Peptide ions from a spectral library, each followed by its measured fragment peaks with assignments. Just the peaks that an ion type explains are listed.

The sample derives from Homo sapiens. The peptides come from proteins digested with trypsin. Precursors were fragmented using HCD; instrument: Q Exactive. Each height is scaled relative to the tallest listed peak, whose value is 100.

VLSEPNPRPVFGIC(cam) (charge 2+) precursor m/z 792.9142
(1156.587,100) [y10]
(179.047,90) [y1]
(185.164,64) [a2]
(213.158,52) [b2]
(945.492,32) [y8]
(1372.661,30) [y12]
(282.179,19) [b3-H2O]
(300.190,18) [b3]
(212.102,16) [internal-PN]
(217.081,13) [internal-SE]
(578.797,13) [y10^2+]
(1293.688,12) [b12]
(411.221,12) [b4-H2O]
(133.042,12) [Imm-C(cam)]
(292.131,10) [y2]
(1378.785,9) [a13]
(120.080,8) [Imm-F]
(169.133,8) [internal-PV-CO]
(1406.776,8) [b13]
(201.122,8) [internal-LS]
(1059.536,7) [y9]
(893.480,6) [b8]
(692.342,6) [y6]
(173.127,6) [internal-LS-CO]
(199.070,6) [internal-SE-H2O]
(1285.632,6) [y11]
(1089.600,5) [b10]
(1236.669,5) [b11]
(189.086,5) [internal-SE-CO]
(1061.600,5) [a10]
(197.127,5) [internal-PV]
(496.219,4) [y4]
(183.112,4) [internal-LS-H2O]
(349.153,4) [y3]
(429.233,4) [b4]
(465.257,4) [internal-PNPR]
(1208.680,4) [a11]
(401.236,3) [a4]
Est. probability: 99%